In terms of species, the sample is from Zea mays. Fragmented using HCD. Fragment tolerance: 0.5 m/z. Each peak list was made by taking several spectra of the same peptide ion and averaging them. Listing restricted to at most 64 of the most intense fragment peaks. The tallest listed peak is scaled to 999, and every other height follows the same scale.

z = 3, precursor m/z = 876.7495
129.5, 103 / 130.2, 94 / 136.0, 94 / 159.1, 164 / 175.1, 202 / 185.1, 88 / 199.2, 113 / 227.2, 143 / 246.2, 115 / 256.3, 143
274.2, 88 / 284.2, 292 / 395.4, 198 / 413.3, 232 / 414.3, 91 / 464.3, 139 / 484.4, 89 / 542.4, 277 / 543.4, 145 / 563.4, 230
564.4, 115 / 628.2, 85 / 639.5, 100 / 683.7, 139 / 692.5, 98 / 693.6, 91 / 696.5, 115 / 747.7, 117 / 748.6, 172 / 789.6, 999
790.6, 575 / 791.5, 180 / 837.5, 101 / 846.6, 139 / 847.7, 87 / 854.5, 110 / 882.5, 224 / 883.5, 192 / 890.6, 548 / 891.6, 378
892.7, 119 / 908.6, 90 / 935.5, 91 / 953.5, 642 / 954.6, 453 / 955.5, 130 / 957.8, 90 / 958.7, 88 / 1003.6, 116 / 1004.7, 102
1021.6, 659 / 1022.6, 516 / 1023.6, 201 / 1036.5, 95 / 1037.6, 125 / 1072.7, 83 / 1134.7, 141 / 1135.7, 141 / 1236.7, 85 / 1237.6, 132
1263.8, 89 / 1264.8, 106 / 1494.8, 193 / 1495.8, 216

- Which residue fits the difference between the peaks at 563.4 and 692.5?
  Delta = 129.1; match: glutamate (E) (residue mass 129.0).

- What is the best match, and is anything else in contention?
  * SWVEHGWAPWEEIMTPEVAFAR 0.99

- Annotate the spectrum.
  - 789.6: y7
- 1021.6: y9
- 953.5: b8
- 790.6: y7 M+1
- 890.6: y8
- 1022.6: y9 M+1
- 954.6: b8 M+1
- 891.6: y8 M+1
- 563.4: y5
- 882.5: b7
- 1495.8: b12 M+1
- 175.1: y1
- 395.4: y7++
- 1494.8: b12
- 159.1: imm. W
- 256.3: b2-H2O
- 1134.7: y10
- 464.3: y4
- 683.7: b11++
- 1003.6: y9-H2O
- 246.2: y2 or a2
- 564.4: y5 M+1
- 696.5: b6
- 854.5: a7
- 639.5: b5
- 692.5: y6
- 935.5: b8-H2O
- 484.4: b4-H2O
- 1263.8: y11
- 274.2: b2
- 1236.7: b10

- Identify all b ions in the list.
  b2, b5, b6, b7, b8, b10, b11 and b12.

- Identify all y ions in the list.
  y1, y4, y5, y6, y7, y8, y9, y10 and y11.